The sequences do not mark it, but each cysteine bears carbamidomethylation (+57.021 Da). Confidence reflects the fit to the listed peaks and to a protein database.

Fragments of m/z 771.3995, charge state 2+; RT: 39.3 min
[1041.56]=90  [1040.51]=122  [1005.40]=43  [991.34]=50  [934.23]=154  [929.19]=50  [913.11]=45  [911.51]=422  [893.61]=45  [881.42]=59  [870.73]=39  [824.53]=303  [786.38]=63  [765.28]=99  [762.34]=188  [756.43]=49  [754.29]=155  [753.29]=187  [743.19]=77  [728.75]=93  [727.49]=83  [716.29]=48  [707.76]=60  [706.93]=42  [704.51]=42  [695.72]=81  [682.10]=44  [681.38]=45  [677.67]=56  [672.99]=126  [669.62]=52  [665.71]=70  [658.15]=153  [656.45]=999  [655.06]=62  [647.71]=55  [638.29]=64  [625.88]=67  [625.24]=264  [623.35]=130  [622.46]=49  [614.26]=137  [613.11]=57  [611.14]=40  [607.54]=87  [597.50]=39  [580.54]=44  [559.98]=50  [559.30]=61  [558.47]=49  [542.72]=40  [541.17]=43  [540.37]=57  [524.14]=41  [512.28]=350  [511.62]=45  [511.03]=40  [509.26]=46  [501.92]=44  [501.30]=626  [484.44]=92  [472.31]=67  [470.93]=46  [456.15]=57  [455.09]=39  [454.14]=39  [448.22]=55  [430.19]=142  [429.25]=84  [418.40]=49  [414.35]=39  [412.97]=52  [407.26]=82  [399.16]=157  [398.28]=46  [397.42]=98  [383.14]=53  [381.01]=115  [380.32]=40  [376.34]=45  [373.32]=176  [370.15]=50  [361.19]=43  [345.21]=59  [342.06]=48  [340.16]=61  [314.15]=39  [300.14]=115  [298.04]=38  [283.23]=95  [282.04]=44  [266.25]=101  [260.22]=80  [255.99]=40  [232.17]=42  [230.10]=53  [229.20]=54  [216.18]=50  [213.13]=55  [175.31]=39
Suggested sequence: AASQGSESPLLPTQR
Reliability: very high
Could also be: none close
Modified residues: none | Molecular formula: C64H108N20O24 | Theoretical neutral mass: 1540.7845 Da | Explained intensity: 21% | Backbone bonds with an ion: 6 of 14 | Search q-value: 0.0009 | Source protein: SH3 and PX domain-containing protein 2A (Sh3pxd2a, O89032) | Taxon: Mus musculus | Precursor neutral mass: 1540.784 Da | Residues the ladder does not order: A1-S3, Q4-S6, P12-R15
Ions assigned: y4 501.30, y6 727.49, y7 824.53, y8 911.51, y9 1040.51, b3 230.10, b4-H2O 340.16, y5 or b7-NH3 614.26, precursor-H2O(2+) 762.34

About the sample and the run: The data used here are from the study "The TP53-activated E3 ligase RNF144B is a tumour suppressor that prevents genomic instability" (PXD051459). Taxon: Mus musculus. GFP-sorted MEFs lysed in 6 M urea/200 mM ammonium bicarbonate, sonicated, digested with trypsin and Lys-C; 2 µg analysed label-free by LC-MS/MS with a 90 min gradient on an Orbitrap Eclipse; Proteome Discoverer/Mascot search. Proteins were subjected to digestion with trypsin. The spectra come from Orbitrap Eclipse, and fragmentation was by HCD. Fragments were measured at unit resolution, so match them within 0.5 m/z.